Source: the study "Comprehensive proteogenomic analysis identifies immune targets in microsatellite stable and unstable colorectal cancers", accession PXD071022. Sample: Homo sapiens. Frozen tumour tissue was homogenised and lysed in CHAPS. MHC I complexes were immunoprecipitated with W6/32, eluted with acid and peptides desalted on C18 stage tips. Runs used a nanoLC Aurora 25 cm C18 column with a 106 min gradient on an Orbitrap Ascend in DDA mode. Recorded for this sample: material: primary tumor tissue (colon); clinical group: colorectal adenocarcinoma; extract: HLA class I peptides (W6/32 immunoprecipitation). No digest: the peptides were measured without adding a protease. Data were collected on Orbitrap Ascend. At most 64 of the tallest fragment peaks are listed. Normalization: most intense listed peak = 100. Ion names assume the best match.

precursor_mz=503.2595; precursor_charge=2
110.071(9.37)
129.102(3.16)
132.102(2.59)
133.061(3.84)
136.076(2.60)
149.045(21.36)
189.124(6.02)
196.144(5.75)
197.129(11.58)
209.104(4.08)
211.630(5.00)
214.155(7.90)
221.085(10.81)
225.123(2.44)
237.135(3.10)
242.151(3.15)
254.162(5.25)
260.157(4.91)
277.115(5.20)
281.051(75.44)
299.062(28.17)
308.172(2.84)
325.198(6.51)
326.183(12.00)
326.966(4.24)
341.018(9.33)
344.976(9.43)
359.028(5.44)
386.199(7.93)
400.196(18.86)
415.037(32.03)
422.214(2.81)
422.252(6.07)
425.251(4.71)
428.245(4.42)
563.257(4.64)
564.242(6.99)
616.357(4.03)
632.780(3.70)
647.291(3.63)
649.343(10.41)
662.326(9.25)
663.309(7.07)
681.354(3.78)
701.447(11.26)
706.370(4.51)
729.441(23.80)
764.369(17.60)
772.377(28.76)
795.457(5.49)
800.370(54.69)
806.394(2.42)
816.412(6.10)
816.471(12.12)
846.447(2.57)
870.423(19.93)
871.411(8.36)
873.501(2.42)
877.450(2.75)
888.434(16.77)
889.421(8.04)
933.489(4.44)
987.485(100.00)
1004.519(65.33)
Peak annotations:
ion	m/z
y(2) +AV	189.124
y(3) +H	326.183
y(4) +V	425.251
y(6) +SH	649.343
y(7) +D	764.369
y(8) +L	877.450
b(2) +QL	242.151
b(8)	888.434
y(3)-H2O	308.172
b(2)-NH3	225.123
b(5)-H2O	563.257
b(5)-NH3	564.242
b(6)-H2O	662.326
b(6)-NH3	663.309
b(7)-NH3	800.370
b(7)-H2O++	400.196
b(8)-H2O	870.423
b(8)-NH3	871.411
a(2)	214.155
Imm-H	110.071
Potential peptides:
1) QLDSHVHAV (99%)
Mass error: +0.5 ppm
Matched intensity: 28%
Cleavages seen: 7 of 8
From protein: SNARE-associated protein Snapin (SNAPIN, O95295)
Location: 39-47
Residues whose order the peaks leave open: S4-H5